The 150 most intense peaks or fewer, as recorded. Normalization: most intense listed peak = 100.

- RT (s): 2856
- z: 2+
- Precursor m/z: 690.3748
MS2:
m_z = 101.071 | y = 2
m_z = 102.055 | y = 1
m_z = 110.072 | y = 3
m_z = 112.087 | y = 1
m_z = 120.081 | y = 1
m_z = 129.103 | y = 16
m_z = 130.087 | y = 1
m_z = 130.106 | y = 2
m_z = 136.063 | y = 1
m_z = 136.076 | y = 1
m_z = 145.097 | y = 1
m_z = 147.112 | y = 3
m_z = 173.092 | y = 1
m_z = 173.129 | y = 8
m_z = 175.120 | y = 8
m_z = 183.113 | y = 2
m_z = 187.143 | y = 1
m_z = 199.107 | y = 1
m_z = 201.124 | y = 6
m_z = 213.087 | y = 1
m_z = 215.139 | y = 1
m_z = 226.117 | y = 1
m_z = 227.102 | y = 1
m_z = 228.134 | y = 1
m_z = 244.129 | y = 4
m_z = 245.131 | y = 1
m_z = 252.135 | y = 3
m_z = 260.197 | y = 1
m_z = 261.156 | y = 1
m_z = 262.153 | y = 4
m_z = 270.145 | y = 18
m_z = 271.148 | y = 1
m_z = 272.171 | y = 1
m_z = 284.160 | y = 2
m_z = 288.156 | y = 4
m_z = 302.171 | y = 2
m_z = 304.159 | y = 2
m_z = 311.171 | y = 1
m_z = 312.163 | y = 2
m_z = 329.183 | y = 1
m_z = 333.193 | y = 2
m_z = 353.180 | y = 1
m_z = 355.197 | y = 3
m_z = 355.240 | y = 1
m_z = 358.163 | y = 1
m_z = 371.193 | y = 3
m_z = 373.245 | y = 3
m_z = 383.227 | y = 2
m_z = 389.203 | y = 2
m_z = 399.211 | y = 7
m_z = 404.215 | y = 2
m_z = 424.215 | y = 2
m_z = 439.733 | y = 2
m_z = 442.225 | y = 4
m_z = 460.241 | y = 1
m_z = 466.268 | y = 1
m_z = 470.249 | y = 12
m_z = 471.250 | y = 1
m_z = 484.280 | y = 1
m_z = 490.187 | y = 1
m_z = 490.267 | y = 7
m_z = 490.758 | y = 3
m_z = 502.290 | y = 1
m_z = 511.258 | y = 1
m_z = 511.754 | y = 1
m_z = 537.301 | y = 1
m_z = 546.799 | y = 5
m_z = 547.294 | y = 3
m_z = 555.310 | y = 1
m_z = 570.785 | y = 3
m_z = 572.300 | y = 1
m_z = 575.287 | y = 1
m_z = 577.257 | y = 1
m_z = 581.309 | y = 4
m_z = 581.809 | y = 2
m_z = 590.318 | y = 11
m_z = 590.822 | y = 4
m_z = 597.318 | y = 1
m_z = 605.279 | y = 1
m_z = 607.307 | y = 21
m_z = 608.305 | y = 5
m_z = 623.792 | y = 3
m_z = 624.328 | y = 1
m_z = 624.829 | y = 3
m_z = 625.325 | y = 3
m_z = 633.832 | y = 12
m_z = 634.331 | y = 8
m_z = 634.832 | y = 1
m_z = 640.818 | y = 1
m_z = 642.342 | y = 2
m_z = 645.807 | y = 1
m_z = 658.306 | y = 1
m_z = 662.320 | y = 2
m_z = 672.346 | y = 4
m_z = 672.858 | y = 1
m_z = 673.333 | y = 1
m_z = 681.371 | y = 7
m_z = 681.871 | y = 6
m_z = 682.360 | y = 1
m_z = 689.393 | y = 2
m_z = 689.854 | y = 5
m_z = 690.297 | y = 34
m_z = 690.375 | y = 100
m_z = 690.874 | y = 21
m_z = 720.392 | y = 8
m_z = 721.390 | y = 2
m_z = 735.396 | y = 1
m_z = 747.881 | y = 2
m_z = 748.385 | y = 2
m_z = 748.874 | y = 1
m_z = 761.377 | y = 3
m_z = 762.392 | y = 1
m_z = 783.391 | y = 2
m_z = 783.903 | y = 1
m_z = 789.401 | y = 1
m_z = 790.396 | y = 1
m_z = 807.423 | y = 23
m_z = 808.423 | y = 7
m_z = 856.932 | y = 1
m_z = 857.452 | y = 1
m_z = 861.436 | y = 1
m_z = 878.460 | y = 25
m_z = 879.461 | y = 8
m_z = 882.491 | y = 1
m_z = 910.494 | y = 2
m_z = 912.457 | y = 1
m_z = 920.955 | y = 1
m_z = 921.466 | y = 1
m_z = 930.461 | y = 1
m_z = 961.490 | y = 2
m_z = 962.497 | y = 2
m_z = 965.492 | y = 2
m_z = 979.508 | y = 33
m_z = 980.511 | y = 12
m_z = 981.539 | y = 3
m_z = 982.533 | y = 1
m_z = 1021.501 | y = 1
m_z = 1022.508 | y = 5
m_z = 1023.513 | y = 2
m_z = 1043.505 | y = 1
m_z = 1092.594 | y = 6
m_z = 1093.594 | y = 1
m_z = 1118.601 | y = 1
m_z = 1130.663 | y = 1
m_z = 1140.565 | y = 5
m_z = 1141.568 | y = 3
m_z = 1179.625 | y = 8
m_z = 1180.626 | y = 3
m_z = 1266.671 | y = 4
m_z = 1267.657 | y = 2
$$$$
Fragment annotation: 175.120 y1 +R, 262.153 y2 +S, 399.211 y3 +H, 470.249 y4 +A, 607.307 y5 +H, 720.392 y6 +L, 807.423 y7 +S, 404.215 y7^2, 878.460 y8 +A, 439.733 y8^2, 979.508 y9 +T, 1092.594 y10 +L, 546.799 y10^2, 1179.625 y11 +S, 590.318 y11^2, 633.832 y12^2 +S, 201.124 b2 +IS, 288.156 b3 +S, 502.290 b5 +LT, 910.494 b9, 981.539 b10 +A, 1118.601 b11 +H, 861.436 y8-17, 961.490 y9-18, 581.309 y11-18^2, 624.829 y12-18^2, 183.113 b2-18, 270.145 b3-18, 383.227 b4-18, 484.280 b5-18, 555.310 b6-18, 642.342 b7-18, 173.129 a2, 681.371 prec-18^2, 690.375 prec^2, 145.097 internal TA-28, 173.092 internal TA, 187.143 internal LT-28, 215.139 internal LT, 284.160 internal SLT-18, 302.171 internal SLT, 389.203 internal SSLT, 110.072 imm. H, 112.087 imm. R-17, 271.148 b3-18 13C, 471.250 y4 13C, 581.809 y11-18^2 13C, 590.822 y11^2 13C, 634.331 y12^2 13C, 634.832 y12^2 13C2, 681.871 prec-18^2 13C, 690.874 prec^2 13C, 721.390 y6 13C, 808.423 y7 13C, 879.461 y8 13C, 962.497 y9-18 13C, 980.511 y9 13C, 1093.594 y10 13C, 1180.626 y11 13C
Proposed peptides: {"ISSLTASLHAHSR": "99%"}
Modifications: none
Chemical formula: C58H98N20O19
Calculated mass: 1378.7317 Da
Precursor mass error: +2.4 ppm
Explained intensity: 67%
Cleavages seen: 12 of 12
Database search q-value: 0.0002
Protein: Nucleolar protein 12 (NOL12, Q9UGY1)
Protein positions: 161-173
Species: Homo sapiens

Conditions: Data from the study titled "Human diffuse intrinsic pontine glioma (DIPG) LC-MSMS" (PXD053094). Sample species: Homo sapiens. Recorded for this sample: material: anti-Flag immunoprecipitate from whole-cell lysate; extract: Flag affinity pull-down, SDS-PAGE gel bands. The enzyme used for digestion was trypsin. The spectra come from Q Exactive HF, and fragmentation was by HCD.